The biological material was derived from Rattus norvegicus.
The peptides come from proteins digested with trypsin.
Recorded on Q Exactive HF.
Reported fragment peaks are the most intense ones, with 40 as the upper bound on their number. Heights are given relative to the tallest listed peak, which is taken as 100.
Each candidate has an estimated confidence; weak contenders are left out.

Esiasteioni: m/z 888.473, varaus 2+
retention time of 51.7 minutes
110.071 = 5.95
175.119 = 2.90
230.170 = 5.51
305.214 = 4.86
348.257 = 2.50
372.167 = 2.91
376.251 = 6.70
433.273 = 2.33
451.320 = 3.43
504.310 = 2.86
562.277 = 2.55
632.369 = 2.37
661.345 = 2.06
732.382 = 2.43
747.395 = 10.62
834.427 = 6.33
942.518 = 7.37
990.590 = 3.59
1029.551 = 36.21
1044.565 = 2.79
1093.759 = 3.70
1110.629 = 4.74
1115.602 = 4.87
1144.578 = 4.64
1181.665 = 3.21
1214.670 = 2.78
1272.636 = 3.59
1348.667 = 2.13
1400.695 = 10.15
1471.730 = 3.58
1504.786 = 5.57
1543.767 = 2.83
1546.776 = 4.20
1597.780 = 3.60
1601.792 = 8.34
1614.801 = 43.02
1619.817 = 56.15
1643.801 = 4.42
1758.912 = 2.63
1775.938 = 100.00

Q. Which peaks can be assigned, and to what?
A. 175.119 y1; 562.277 y4; 661.345 y5; 732.382 y6; 942.518 y8; 1029.551 y9; 1144.578 y10; 1272.636 y11; 1400.695 y13; 376.251 b1; 433.273 b2; 504.310 b3; 632.369 b4; 747.395 b5; 834.427 b6; 1044.565 b8; 1115.602 b9; 1214.670 b10; 348.257 a1; 1775.938 precursor; 305.214 whole tag

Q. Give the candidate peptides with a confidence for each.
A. [+304.2071]-AGAQDSPLAVQVC[+57.0215]R
Confidence: 99%
Could also be: nothing close

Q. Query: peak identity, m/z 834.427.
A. Peak m/z 834.427 -> b6: the first 6 residues (AGAQDS), charge 1+.

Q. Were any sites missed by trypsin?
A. Zero.

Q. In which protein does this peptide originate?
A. Growth factor receptor-bound protein 14 (Grb14, O88900), residues 15 to 28.